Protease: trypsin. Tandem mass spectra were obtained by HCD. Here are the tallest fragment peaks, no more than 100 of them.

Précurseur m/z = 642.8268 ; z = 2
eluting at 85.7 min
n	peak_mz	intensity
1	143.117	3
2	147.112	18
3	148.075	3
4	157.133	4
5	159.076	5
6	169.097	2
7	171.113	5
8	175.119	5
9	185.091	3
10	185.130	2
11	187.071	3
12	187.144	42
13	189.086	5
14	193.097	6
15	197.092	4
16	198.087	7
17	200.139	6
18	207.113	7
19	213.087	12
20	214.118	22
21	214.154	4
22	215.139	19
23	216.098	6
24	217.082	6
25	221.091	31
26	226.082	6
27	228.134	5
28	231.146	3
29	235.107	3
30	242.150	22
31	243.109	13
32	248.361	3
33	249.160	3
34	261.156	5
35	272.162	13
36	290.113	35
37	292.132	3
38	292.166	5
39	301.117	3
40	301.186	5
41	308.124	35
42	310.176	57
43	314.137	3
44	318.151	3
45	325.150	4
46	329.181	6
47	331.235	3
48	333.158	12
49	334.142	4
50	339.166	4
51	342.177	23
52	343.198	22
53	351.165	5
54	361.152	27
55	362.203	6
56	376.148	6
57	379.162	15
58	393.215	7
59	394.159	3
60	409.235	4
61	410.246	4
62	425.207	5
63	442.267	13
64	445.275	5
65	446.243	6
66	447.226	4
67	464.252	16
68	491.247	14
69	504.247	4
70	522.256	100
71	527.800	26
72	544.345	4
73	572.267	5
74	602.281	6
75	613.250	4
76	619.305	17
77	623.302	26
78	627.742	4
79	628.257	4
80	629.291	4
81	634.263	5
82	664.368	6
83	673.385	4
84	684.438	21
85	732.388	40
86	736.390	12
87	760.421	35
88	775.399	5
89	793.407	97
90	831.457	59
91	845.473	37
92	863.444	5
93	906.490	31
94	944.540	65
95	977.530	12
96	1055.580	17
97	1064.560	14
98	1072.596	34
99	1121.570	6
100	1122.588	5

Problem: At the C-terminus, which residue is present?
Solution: Lysine, symbol K.

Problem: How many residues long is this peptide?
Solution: Peptide length = 12 residues.

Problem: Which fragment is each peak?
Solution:
522.256  y4+
793.407  y7+
310.176  y2+
290.113  b3-H2O+
308.124  b3+
221.091  b2+
906.490  y8+
361.152  b4-H2O+
623.302  y5+
242.150  int(AIG)
147.112  y1+
379.162  b4+
1064.560  y10+
272.162  int(SAI)
977.530  y9+
736.390  y6+
198.087  int(GSA-H2O)
376.148  int(PDY)
216.098  int(GSA)
329.181  int(GSAI)
193.097  a2+
425.207  y3+
775.399  y7-H2O+
351.165  a4+
292.166  y2-H2O+
504.247  y4-H2O+
314.137  int(TPD)

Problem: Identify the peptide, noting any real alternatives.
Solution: YGSAIGLTPDYK [firm, 99%]

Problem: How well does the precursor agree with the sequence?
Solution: Calculated m/z 642.8272 implies an error of -0.6 ppm.

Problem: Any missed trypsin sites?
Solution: The peptide contains none.

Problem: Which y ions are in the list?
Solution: y1, y2, y3, y4, y5, y6, y7, y8, y9 and y10.